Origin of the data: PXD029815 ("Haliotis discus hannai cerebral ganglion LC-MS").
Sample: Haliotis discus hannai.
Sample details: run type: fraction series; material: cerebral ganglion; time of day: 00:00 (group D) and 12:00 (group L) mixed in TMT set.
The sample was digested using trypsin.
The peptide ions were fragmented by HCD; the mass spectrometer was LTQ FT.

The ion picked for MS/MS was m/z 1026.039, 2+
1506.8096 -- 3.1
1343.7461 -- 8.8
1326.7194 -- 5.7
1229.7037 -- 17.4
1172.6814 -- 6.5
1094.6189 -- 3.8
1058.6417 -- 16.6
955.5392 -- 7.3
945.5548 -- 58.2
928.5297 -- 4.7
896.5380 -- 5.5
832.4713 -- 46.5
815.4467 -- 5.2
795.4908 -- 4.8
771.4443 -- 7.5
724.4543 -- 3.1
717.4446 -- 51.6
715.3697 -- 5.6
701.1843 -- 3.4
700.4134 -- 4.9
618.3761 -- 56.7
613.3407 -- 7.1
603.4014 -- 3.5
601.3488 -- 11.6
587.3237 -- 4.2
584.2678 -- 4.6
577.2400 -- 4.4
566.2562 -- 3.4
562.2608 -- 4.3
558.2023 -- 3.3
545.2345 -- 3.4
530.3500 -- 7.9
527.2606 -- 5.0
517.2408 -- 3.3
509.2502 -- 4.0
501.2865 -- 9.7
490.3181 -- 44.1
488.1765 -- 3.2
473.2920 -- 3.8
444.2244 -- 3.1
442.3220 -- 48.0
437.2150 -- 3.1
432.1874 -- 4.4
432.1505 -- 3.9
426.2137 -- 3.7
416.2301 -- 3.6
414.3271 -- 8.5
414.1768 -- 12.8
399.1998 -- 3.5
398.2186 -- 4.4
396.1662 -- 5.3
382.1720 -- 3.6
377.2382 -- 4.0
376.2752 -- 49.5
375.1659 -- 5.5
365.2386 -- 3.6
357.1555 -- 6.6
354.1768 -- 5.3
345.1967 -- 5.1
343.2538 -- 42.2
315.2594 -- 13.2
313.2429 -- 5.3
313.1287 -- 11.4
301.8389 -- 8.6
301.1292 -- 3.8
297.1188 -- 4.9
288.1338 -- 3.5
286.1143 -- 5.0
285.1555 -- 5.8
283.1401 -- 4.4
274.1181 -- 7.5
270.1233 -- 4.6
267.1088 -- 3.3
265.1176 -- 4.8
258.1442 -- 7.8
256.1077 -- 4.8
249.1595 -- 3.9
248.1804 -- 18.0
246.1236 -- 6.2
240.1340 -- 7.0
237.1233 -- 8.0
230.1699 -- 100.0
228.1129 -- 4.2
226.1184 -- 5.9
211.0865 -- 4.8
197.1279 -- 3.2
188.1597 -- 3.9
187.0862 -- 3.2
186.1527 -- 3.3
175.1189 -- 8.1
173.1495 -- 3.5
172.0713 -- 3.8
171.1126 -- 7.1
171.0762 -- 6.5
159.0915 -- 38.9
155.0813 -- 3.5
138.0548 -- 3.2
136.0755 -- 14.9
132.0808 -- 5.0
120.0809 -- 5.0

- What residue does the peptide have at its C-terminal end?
  Lysine, symbol K.

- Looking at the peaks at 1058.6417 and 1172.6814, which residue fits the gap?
  The peaks are 114.0397 apart, matching asparagine (N) with residue mass 114.0429.

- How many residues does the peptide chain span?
  16 residues.

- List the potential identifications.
  #1 IGSWTYNGNILDVQNK[TMT6plex] | very high, 99%

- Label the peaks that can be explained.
    136.0755 imm(Y)
  159.0915 imm(W)
  171.1126 b2
  172.0713 internal NG
  230.1699 tag ion
  237.1233 internal TY-CO
  240.1340 b3-H2O
  246.1236 internal SW-CO
  256.1077 internal SW-H2O
  258.1442 b3
  265.1176 internal TY
  270.1233 internal WT-H2O
  274.1181 internal SW
  285.1555 internal GNI
  286.1143 internal NGN
  288.1338 internal WT
  357.1555 internal SWT-H2O
  375.1659 internal SWT
  376.2752 y1
  399.1998 internal NGNI
  416.2301 a4
  426.2137 b4-H2O
  432.1874 internal GSWT
  444.2244 b4
  473.2920 y2-NH3
  490.3181 y2
  527.2606 b5-H2O
  601.3488 y3-NH3
  618.3761 y3
  700.4134 y4-NH3
  717.4446 y4
  815.4467 y5-NH3
  832.4713 y5
  928.5297 y6-NH3
  945.5548 y6
  1058.6417 y7
  1172.6814 y8
  1229.7037 y9
  1326.7194 y10-NH3
  1343.7461 y10
  1506.8096 y11